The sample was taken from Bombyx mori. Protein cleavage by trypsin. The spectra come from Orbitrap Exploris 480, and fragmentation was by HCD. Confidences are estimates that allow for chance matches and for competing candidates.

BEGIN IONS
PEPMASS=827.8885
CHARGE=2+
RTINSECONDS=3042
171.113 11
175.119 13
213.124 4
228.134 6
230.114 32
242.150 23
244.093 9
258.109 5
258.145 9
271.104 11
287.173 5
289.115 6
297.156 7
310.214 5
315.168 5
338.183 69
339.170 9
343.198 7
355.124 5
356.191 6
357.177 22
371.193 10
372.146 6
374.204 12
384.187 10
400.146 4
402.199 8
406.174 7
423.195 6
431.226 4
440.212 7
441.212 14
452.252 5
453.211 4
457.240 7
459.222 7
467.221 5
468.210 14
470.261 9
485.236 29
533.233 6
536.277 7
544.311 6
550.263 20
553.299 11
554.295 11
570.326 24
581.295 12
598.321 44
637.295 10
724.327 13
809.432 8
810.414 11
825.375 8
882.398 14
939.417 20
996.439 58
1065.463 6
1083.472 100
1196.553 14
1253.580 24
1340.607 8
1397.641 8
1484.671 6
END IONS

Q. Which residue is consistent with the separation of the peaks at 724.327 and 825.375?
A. Observed 101.048, residue mass 101.048, matched to threonine (T).

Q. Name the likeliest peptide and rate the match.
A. GLSGSGLSGGGTSSPDYR
Confidence: 0.99

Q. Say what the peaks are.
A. 171.113 = b2+, 175.119 = y1+, 258.145 = b3+, 287.173 = a4+, 289.115 = int SGSG, 297.156 = b4-H2O+, 315.168 = b4+, 338.183 = y2+, 374.204 = a5+, 384.187 = b5-H2O+, 402.199 = b5+, 431.226 = a6+, 441.212 = b6-H2O+, 453.211 = y3+, 459.222 = b6+, 533.233 = y4-NH3+, 550.263 = y4+, 554.295 = b7-H2O+, 637.295 = y5+, 724.327 = y6+, 825.375 = y7+, 882.398 = y8+, 939.417 = y9+, 996.439 = y10+, 1065.463 = y11-H2O+, 1083.472 = y11+, 1196.553 = y12+, 1253.580 = y13+, 1340.607 = y14+, 1397.641 = y15+, 1484.671 = y16+

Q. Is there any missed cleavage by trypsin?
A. It has none.

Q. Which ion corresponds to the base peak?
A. Ion y11+ is the peak at m/z 1083.472: the last 11 residues (SGGGTSSPDYR), charge 1+.